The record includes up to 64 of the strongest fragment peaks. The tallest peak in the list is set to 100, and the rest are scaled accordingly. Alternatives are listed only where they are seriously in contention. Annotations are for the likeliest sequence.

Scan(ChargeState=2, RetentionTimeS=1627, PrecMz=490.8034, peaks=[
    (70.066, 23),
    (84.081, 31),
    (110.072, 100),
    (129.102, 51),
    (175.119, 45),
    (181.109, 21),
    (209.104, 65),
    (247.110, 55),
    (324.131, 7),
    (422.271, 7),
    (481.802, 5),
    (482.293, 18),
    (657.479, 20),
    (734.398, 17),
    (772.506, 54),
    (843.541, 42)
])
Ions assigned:
- 175.119: y1
- 657.479: y5
- 772.506: y6
- 843.541: y7
- 422.271: y7^2
- 209.104: b2
- 324.131: b3
- 181.109: a2
- 481.802: p-H2O^2
- 482.293: p-NH3^2
- 84.081: immonium K-NH3
- 110.072: immonium H
Top hit: HADKLIKR - 99%
PTMs: none
Formula: C43H77N15O11
Mass error: -0.5 ppm
Explained intensity: 74%
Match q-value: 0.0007
Source protein: Bacterioferritin (bfr-II, Q88NX1)
Location: 54-61
Taxon: Pseudomonas putida
Neutral mass: 979.592 Da
Stretches of unproven order: K4-K7

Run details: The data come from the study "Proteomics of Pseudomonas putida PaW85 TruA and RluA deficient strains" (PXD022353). Organism(s): Pseudomonas putida KT2440. Experimental condition: strain: PaW85 (KT2440 isogenic); material: whole cells; genotype: rluA deletion; medium: M9 glucose + casamino acids; time: mid-log phase. The protease used was trypsin. Measurements were performed with LTQ Orbitrap XL as the instrument.